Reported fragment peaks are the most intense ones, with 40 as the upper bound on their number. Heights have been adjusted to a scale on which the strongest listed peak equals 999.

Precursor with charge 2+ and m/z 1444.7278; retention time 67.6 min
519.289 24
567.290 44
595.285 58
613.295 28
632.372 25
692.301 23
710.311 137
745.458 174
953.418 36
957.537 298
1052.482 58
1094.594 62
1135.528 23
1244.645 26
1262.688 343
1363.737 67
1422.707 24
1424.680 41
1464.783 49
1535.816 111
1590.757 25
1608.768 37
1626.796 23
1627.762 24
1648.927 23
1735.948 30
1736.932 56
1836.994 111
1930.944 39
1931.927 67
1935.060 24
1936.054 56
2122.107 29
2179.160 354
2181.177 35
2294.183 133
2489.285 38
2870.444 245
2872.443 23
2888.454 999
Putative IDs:
* GTLEGHN[Deamidated]GWVTSLATTPAHPDLLLSGSR: 99%
Cleavages seen: 15 of 27 | Residues whose order the peaks leave open: G1-E4, G5-H6, G8-W9, S12-L13, P17-A18, P20-D21, L24-R28
Fragment assignments:
519.29 → y5
567.29 → a6
595.29 → b6
632.37 → y6
692.30 → b7-H2O
710.31 → b7
745.46 → y7
953.42 → b9
957.54 → y9
1052.48 → b10
1094.59 → y10
1135.53 → b11-H2O
1244.65 → y24++
1262.69 → y12
1363.74 → y13
1424.68 → b14
1464.78 → y14
1535.82 → y15
1608.77 → b16-H2O
1626.80 → b16
1735.95 → y17
1836.99 → y18
1931.93 → b19
1936.05 → y19
2179.16 → y21
2294.18 → y22
2888.45 → precursor

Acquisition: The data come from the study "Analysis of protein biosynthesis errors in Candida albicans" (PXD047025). Material from Candida albicans was analysed. Experimental condition: strain: T0; genotype: wild type; material: cells; medium: YPD; time: exponential phase (OD 1.0-1.5). The digestion used trypsin. The peptides were measured on Q Exactive.